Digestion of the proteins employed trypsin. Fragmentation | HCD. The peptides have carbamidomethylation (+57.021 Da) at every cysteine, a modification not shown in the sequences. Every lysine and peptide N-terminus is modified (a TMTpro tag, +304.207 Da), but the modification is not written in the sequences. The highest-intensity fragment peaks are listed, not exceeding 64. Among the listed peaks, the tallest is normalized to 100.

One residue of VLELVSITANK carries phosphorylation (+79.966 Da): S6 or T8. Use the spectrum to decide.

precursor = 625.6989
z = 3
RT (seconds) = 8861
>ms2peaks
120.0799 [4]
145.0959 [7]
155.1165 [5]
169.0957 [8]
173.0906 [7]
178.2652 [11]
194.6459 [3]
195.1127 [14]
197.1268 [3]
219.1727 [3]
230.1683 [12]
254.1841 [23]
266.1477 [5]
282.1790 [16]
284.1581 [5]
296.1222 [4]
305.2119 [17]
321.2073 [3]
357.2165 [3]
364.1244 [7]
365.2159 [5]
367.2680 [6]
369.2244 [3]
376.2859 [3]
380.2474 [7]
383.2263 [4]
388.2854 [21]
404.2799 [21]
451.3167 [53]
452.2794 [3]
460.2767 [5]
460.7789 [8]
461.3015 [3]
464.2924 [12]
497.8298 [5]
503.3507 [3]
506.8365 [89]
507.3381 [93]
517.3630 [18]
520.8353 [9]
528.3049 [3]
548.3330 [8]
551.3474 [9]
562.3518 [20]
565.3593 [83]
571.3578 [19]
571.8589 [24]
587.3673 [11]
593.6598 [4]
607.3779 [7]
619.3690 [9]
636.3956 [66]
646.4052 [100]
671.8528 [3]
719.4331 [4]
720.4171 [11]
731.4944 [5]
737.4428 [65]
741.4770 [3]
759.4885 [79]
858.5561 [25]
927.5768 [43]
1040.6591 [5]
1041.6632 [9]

Modification site S6, peptide VLELVS[+79.9663]ITANK. The site that agrees with y4++ at 369.2244 and y4 at 737.4428 is S6 and not T8.

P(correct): 99%
Fragment annotation:
  451.3167 y1
  565.3593 y2
  636.3956 y3
  737.4428 y4
  369.2244 y4++
  404.2799 b1
  517.3630 b2
  646.4052 b3
  759.4885 b4
  858.5561 b5
  548.3330 y2-NH3
  619.3690 y3-NH3
  719.4331 y4-H2O
  720.4171 y4-NH3
  460.2767 y6-H3PO4++
  741.4770 b4-H2O
  927.5768 b6-H3PO4
  1040.6591 b7-H3PO4
  376.2859 a1
  731.4944 a4
  145.0959 int(TA-CO)
  173.0906 int(TA)
  305.2119 intact tag